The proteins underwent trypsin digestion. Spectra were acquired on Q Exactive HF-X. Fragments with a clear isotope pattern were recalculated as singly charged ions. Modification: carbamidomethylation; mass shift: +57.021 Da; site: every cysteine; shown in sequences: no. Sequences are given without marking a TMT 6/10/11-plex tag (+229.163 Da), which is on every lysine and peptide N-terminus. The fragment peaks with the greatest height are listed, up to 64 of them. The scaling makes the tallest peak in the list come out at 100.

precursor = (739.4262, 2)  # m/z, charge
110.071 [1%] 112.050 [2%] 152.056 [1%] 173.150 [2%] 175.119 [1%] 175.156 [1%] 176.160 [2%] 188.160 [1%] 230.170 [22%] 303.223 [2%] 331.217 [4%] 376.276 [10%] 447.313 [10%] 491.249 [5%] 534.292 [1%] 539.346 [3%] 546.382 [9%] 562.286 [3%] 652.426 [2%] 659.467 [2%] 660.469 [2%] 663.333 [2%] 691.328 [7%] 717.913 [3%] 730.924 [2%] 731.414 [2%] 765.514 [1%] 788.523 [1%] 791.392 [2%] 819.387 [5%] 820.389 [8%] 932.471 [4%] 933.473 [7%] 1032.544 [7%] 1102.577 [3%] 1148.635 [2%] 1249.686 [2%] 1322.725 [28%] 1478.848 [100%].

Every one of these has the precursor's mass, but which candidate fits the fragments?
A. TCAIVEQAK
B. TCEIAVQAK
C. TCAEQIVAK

C, peptide TCAEQIVAK. How many b and y ions does each candidate match? 6 for A, 5 for B and 11 for C.

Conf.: 99%
Annotated peaks:
  230.170 tag ion
  303.223 a(1)
  331.217 b(1)
  376.276 y(1)
  447.313 y(2)
  491.249 b(2)
  534.292 a(3)
  546.382 y(3)
  562.286 b(3)
  659.467 y(4)
  663.333 a(4)
  691.328 b(4)
  791.392 a(5)
  819.387 b(5)
  932.471 b(6)
  1102.577 b(8)